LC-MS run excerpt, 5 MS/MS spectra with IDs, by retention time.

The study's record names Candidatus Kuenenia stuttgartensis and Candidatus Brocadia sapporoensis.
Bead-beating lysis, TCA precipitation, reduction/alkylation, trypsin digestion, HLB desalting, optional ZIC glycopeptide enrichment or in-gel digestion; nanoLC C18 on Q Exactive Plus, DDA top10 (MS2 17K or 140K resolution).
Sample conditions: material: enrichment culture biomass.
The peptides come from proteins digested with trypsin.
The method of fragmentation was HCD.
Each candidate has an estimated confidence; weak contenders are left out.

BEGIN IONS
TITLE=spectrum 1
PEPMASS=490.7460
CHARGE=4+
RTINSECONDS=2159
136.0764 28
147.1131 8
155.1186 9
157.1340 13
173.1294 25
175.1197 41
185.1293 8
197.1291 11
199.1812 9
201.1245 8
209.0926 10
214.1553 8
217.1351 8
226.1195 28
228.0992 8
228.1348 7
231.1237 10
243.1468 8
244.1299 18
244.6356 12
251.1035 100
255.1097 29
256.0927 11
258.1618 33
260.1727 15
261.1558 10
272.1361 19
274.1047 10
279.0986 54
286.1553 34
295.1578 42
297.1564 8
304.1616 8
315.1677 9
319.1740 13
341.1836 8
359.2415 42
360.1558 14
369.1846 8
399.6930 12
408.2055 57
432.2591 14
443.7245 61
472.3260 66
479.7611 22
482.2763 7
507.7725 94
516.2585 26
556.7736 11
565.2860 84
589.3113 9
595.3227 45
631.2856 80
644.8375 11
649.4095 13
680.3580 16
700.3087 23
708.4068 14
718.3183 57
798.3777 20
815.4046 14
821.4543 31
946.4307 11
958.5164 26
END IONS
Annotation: {"y1": 175.1197, "y2": 304.1616, "y4": 589.3113, "y4^2+": 295.1578, "y6": 815.4046, "y6^2+": 408.2055, "y7^2+": 443.7245, "y8^2+": 507.7725, "y9^2+": 565.2860, "b2": 272.1361, "b4": 516.2585, "b5": 631.2856, "b6": 718.3183, "b8": 946.4307, "y2-H2O": 286.1553, "y6-NH3": 798.3777, "y6-NH3^2+": 399.6930, "y9-NH3^2+": 556.7736, "b2-NH3": 255.1097, "b6-H2O": 700.3087, "int SI-CO": 173.1294, "int SI": 201.1245, "int DK": 244.1299, "int DKA": 315.1677, "int PFD": 360.1558}
Best match: DRPFDSIDKAPEERER
Match confidence: almost certain, 99%
Close rivals: none close
Modified residues: none | Theoretical neutral mass: 1958.9446 Da

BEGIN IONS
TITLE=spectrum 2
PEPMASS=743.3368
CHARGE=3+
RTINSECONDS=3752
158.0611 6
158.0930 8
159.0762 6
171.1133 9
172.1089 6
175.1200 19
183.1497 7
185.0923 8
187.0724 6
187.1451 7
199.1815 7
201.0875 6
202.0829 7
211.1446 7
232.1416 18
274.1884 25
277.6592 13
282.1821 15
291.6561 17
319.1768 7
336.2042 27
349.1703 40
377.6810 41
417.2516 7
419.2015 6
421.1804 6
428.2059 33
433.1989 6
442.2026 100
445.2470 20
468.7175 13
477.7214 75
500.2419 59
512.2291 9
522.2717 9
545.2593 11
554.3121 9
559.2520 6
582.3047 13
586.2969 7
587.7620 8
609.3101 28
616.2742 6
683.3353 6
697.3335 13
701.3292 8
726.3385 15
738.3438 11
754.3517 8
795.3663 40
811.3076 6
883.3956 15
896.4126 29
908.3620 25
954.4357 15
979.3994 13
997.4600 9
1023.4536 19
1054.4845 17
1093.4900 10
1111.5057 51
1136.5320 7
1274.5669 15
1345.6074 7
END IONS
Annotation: {"y1": 175.1200, "y2": 232.1416, "y7": 811.3076, "y8": 908.3620, "y9": 979.3994, "b2": 201.0875, "b9^2+": 419.2015, "b11": 1023.4536, "b11^2+": 512.2291, "b12": 1136.5320, "y1-NH3": 158.0930}
Best match: EAVSHANAGADIIAPSDMMDGR
Match confidence: highly likely, 90%
Close rivals: none close
Modified residues: none | Theoretical neutral mass: 2226.9998 Da | Protein: Delta-aminolevulinic acid dehydratase (hemB, Q1PUX6) | Position in protein: 176-197 | Organism: Kuenenia stuttgartiensis

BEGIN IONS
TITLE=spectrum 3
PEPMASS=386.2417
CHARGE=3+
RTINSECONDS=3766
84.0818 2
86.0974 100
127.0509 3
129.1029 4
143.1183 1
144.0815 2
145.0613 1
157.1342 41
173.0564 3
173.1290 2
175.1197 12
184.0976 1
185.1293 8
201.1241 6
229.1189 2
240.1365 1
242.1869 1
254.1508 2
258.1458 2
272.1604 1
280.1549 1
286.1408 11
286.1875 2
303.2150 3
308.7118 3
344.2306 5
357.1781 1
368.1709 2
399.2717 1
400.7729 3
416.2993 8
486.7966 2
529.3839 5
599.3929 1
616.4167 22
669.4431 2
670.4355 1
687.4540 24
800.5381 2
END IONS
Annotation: {"y1": 175.1197, "y2": 303.2150, "y3": 416.2993, "y4": 529.3839, "y5": 616.4167, "y5^2+": 308.7118, "y6": 687.4540, "y6^2+": 344.2306, "y7": 800.5381, "y7^2+": 400.7729, "y9^2+": 486.7966, "b2": 185.1293, "b4": 357.1781, "y2-NH3": 286.1875, "y3-NH3": 399.2717, "y5-NH3": 599.3929, "y6-H2O": 669.4431, "a2": 157.1342, "int GD-CO": 145.0613, "int GD": 173.0564, "int SI-CO": 173.1290, "int SI": 201.1241, "int DI": 229.1189, "int IK": 242.1869, "int IAS-H2O": 254.1508, "int IAS": 272.1604, "int LGD": 286.1408, "immonium K-NH3": 84.0818, "immonium L/I": 86.0974}
Best match: ALGDIASIIKR
Match confidence: almost certain, 99%
Close rivals: none close
Modified residues: none | Theoretical neutral mass: 1155.6976 Da | Protein: ATP synthase subunit alpha (atpA, Q1Q3H2) | Position in protein: 4-14 | Organism: Kuenenia stuttgartiensis

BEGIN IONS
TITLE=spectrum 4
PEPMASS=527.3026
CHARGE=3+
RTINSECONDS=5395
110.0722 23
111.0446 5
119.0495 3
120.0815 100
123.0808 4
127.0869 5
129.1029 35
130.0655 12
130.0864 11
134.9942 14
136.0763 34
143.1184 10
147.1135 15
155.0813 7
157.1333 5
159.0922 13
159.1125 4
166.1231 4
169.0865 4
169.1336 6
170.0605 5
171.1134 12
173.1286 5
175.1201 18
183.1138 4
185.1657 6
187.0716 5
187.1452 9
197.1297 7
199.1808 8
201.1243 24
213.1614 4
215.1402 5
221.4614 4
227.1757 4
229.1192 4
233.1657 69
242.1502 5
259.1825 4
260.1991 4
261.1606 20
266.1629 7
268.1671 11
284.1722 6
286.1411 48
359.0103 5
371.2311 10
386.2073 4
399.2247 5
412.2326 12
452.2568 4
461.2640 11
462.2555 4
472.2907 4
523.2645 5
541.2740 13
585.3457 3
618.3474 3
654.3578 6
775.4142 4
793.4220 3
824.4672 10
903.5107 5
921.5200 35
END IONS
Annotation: {"y1": 147.1135, "y2": 284.1722, "y4": 412.2326, "y5": 541.2740, "y6": 654.3578, "y8": 824.4672, "y9": 921.5200, "y9^2+": 461.2640, "b2": 261.1606, "y1-H2O": 129.1029, "y1-NH3": 130.0864, "y2-H2O": 266.1629, "y5-H2O": 523.2645, "y9-H2O": 903.5107, "y9-H2O^2+": 452.2568, "a2": 233.1657, "int PG-CO": 127.0869, "int VA-CO": 143.1184, "int PG": 155.0813, "int VA": 171.1134, "int IV-CO": 185.1657, "int AD": 187.0716, "int LI-CO": 199.1808, "int DI-CO": 201.1243, "int IV": 213.1614, "int LI": 227.1757, "int DI": 229.1192, "int IPG": 268.1671, "int VAD": 286.1411, "int IVAD": 399.2247, "immonium H": 110.0722, "immonium F": 120.0815}
Best match: FIVADIPGLIEGAHK
Match confidence: almost certain, 99%
Close rivals: none close
Modified residues: none | Theoretical neutral mass: 1578.8770 Da | Protein: GTPase Obg (Obg, Q1Q060) | Position in protein: 208-222 | Organism: Kuenenia stuttgartiensis

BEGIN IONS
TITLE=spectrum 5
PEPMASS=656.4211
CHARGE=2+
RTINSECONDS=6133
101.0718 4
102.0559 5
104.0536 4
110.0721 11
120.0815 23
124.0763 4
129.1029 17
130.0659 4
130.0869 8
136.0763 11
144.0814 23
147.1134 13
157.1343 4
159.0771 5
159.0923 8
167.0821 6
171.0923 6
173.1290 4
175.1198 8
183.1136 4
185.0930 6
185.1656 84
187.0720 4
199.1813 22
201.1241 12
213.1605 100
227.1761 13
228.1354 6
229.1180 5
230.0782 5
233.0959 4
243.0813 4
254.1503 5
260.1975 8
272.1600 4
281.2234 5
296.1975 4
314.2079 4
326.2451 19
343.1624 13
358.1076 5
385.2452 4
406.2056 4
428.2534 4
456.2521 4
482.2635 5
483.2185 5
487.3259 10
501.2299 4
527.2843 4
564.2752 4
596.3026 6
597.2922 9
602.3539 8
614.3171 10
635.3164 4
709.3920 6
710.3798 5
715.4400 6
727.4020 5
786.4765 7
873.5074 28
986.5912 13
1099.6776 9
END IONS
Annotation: {"y1": 147.1134, "y2": 260.1975, "y4": 487.3259, "y5": 602.3539, "y6": 715.4400, "y7": 786.4765, "y8": 873.5074, "y9": 986.5912, "y10": 1099.6776, "b2": 213.1605, "b3": 326.2451, "y1-H2O": 129.1029, "y1-NH3": 130.0869, "y8-H2O^2+": 428.2534, "a2": 185.1656, "int SA": 159.0771, "int LS-CO": 173.1290, "int LS-H2O": 183.1136, "int IL-CO": 199.1813, "int LS": 201.1241, "int IL": 227.1761, "int NL": 228.1354, "int ID": 229.1180, "int DN": 230.0782, "int LSA-H2O": 254.1503, "int LSA": 272.1600, "int ILS-H2O": 296.1975, "int ILS": 314.2079, "int IDN": 343.1624, "int ILSA": 385.2452}
Best match: IVILSAIDNLIK
Match confidence: almost certain, 99%
Close rivals: none close
Modified residues: none | Theoretical neutral mass: 1310.8173 Da | Protein: N-acetyl-gamma-glutamyl-phosphate reductase (argC, Q1PXW4) | Position in protein: 309-320 | Organism: Kuenenia stuttgartiensis